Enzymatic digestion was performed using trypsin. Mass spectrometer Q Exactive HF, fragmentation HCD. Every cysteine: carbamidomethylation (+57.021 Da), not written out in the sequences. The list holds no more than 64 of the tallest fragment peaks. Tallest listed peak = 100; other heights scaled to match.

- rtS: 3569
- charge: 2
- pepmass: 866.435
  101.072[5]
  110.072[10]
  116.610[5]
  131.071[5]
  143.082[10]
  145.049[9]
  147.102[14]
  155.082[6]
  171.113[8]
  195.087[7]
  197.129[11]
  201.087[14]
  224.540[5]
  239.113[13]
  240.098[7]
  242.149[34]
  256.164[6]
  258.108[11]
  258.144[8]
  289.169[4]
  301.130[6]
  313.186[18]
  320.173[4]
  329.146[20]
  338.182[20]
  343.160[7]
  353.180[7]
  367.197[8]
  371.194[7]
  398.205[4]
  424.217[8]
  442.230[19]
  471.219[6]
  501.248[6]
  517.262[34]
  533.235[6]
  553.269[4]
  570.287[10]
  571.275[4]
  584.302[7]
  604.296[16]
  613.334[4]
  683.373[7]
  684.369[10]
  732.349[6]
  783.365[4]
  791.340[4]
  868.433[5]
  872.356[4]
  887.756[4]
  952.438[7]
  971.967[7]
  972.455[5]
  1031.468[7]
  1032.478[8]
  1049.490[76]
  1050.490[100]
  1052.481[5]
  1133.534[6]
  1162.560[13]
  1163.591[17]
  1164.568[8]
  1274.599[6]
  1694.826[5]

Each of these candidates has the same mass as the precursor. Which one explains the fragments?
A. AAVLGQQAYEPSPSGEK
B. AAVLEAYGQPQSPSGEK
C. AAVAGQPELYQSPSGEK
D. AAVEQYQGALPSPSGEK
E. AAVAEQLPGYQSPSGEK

Candidate E, AAVAEQLPGYQSPSGEK. Matched b and y ions stand at 4 for A, 5 for B, 6 for C, 5 for D and 12 for E.

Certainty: near certain, 99%
Peak assignments: 517.262 -> y5 | 604.296 -> y6 | 732.349 -> y7 | 952.438 -> y9 | 1049.490 -> y10 | 1162.560 -> y11 | 143.082 -> b2 | 242.149 -> b3 | 313.186 -> b4 | 442.230 -> b5 | 570.287 -> b6 | 683.373 -> b7 | 258.144 -> y2-H2O | 1031.468 -> y10-H2O | 424.217 -> b5-H2O | 553.269 -> b6-NH3 | 329.146 -> int AEQ | 353.180 -> int EQL-H2O | 371.194 -> int EQL | 533.235 -> int PGYQS | 101.072 -> immonium Q | 1032.478 -> y10-H2O isotope | 1050.490 -> y10 isotope